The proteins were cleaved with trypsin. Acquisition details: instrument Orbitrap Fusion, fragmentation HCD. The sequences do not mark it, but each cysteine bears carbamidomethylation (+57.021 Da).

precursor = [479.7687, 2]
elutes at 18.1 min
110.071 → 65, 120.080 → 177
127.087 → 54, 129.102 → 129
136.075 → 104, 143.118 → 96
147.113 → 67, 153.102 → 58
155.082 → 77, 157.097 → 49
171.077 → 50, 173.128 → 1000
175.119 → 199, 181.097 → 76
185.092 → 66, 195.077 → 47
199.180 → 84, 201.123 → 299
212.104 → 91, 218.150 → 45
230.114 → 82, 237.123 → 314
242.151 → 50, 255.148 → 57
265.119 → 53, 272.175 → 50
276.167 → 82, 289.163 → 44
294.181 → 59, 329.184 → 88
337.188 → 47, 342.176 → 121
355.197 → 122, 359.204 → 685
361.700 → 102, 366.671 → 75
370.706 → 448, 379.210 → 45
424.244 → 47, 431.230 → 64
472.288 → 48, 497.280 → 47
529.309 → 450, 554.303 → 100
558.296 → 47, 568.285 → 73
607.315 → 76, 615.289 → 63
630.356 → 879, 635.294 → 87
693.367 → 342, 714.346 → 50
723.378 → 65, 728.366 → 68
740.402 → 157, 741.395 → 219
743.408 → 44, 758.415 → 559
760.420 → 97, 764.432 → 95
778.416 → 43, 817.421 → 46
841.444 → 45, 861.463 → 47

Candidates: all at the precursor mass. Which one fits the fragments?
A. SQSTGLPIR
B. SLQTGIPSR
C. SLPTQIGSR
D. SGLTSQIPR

Selected: B, SLQTGIPSR.

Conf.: confident, 99%
Fragment annotation: 173.128 a2; 630.356 y6; 359.204 y3; 758.415 y7; 529.309 y5; 370.706 y7-H2O^2+; 201.123 b2; 741.395 y7-NH3; 175.119 y1; 740.402 y7-H2O; 355.197 int(GIPS); 342.176 y3-NH3; 212.104 int(QT-H2O); 329.184 b3; 230.114 int(QT); 185.092 int(PS); 242.151 int(LQ); 157.097 int(PS-CO); 472.288 y4